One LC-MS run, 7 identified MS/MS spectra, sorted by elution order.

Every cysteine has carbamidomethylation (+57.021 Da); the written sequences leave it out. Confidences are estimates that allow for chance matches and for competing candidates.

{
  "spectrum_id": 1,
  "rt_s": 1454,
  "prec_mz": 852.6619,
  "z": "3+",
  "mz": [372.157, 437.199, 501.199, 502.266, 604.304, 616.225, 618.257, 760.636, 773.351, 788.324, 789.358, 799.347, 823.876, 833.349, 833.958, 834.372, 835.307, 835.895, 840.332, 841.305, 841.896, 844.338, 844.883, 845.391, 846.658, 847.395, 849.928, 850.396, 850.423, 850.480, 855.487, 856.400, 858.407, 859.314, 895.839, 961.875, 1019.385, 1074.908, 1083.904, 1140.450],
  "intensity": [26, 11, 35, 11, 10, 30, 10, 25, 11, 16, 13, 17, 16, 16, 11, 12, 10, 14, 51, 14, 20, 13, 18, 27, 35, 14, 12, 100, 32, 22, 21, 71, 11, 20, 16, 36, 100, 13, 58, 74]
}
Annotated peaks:
m/z 604.304: y5
m/z 618.257: y10²⁺
m/z 840.332: y14²⁺
m/z 961.875: y16²⁺
m/z 1019.385: y17²⁺
m/z 1083.904: y18²⁺
m/z 1140.450: y19²⁺
m/z 760.636: y19³⁺
m/z 895.839: y15-H2O²⁺
m/z 1074.908: y18-H2O²⁺
m/z 372.157: b3-H2O
m/z 501.199: b4-H2O
m/z 616.225: b5-H2O
m/z 859.314: b7-H2O
m/z 846.658: precursor-H2O³⁺
Possible identities:
  EM[Oxidation]LEDNEGEEEEEDEEGDEKR (very likely)

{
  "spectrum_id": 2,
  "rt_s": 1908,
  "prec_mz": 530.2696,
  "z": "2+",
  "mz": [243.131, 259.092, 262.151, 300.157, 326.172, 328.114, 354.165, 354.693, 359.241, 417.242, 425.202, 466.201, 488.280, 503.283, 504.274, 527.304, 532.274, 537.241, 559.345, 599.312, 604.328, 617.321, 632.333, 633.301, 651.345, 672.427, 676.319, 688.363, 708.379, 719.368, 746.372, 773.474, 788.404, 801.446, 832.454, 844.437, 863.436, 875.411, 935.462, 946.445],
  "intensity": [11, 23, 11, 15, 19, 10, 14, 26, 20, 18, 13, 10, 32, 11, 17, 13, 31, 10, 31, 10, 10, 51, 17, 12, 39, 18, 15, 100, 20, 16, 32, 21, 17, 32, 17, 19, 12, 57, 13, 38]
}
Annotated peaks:
m/z 359.241: y3
m/z 488.280: y4
m/z 617.321: y5
m/z 688.363: y6
m/z 801.446: y7
m/z 259.092: b2
m/z 599.312: y5-H2O
m/z 300.157: y5-H2O²⁺
m/z 354.165: b3-H2O
m/z 425.202: b4-H2O
Possible identities:
  EEIAEEIAR (very likely)

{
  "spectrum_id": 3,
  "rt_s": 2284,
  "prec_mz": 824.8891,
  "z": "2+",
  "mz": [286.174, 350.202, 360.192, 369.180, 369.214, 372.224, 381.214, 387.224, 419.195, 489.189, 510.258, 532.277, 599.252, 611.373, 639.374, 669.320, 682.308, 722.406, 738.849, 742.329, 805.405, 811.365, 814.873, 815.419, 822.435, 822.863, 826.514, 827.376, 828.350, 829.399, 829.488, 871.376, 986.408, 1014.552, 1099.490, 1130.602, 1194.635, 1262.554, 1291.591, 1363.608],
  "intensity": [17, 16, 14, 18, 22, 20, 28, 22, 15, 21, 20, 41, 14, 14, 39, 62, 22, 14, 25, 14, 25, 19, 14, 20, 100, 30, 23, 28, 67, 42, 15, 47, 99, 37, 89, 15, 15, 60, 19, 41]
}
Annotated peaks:
m/z 669.320: y5
m/z 871.376: y7
m/z 986.408: y8
m/z 1099.490: y9
m/z 1262.554: y10
m/z 1363.608: y11
m/z 682.308: y11²⁺
m/z 738.849: y12²⁺
m/z 286.174: b3
m/z 387.224: b4
m/z 369.214: b4-H2O
m/z 532.277: b5-H2O
Possible identities:
  TALTYIDSDGNWHR (near certain)

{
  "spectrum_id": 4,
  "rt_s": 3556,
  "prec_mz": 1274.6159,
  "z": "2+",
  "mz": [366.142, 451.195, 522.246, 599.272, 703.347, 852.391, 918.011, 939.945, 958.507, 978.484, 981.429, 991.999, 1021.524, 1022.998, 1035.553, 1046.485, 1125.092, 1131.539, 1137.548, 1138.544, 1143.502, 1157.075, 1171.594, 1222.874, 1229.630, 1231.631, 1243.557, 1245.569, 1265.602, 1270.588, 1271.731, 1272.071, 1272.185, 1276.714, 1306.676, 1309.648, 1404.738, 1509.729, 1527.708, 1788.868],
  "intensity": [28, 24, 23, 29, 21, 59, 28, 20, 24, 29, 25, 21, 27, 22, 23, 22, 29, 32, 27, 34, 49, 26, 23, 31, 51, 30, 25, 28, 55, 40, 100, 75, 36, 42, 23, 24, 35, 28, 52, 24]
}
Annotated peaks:
m/z 451.195: y3
m/z 852.391: y7
m/z 981.429: y8
m/z 1243.557: y10
m/z 1527.708: y13
m/z 1022.998: y18²⁺
m/z 1021.524: b10
m/z 1404.738: b14
m/z 1265.602: precursor-H2O²⁺
Possible identities:
  VSSTETGVIFGNIVYETSNVM[Oxidation]ER (very likely)

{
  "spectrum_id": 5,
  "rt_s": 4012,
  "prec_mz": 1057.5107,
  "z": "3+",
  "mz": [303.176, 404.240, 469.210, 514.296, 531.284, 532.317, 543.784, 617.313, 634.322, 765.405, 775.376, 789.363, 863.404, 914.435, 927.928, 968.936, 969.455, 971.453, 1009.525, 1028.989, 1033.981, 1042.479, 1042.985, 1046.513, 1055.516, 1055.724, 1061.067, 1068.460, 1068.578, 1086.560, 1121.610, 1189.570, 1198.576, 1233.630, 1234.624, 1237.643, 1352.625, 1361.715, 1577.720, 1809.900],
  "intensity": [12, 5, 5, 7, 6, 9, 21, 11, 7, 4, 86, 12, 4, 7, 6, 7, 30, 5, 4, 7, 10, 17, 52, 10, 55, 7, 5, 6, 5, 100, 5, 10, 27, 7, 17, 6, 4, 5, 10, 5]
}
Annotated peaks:
m/z 303.176: y2
m/z 531.284: y4
m/z 775.376: y6
m/z 1086.560: y9
m/z 543.784: y9²⁺
m/z 1233.630: y10
m/z 617.313: y10²⁺
m/z 1189.570: y20²⁺
m/z 469.210: b4
m/z 969.455: b17²⁺
m/z 1042.985: b18²⁺
m/z 1198.576: b21²⁺
m/z 1033.981: b18-H2O²⁺
Possible identities:
  SAYFPVKDVIDGDLCEQFPTLPM[Oxidation]DLQR (very likely)

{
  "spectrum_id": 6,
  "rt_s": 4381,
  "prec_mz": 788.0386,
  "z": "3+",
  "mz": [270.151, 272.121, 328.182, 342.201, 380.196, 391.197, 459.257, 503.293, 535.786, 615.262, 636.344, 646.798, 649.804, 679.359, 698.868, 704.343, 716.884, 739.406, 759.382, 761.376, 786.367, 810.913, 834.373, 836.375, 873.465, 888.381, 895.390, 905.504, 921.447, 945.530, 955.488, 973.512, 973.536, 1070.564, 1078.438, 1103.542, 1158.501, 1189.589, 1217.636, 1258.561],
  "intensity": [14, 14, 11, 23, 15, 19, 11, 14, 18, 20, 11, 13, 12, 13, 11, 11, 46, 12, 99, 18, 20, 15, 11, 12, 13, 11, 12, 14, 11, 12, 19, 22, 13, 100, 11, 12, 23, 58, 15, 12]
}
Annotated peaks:
m/z 759.382: y6
m/z 380.196: y6²⁺
m/z 973.512: y8
m/z 1070.564: y9
m/z 535.786: y9²⁺
m/z 1217.636: y10
m/z 328.182: b3
m/z 615.262: b6
m/z 888.381: b8
m/z 459.257: internal FPTL
Possible identities:
  DVIDGDLCEQFPTLPMDLQR (very likely)

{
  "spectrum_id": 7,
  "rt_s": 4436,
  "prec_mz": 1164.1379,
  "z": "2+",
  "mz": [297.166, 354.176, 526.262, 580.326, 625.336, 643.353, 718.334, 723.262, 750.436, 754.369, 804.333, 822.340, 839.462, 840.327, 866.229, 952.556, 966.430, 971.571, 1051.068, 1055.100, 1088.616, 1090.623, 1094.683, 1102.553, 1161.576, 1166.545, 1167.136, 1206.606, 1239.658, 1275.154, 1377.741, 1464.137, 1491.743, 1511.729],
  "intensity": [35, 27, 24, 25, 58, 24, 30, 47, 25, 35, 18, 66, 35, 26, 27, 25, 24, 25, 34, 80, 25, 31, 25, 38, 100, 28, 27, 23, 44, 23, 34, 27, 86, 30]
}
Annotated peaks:
m/z 1088.616: y9
m/z 1055.100: y19²⁺
m/z 1090.623: y20²⁺
m/z 526.262: b5
m/z 625.336: b6
m/z 839.462: b8
m/z 952.556: b9
m/z 1239.658: b12
Possible identities:
  M[Oxidation]APPLVTLLSAEPEIQYVALR (very likely)

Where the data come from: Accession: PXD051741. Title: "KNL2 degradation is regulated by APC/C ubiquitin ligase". The material is from Arabidopsis thaliana. Experimental condition: extract: IgG bead affinity purification, in-gel tryptic digest. The enzyme used for digestion was trypsin. The measurements were made on maXis.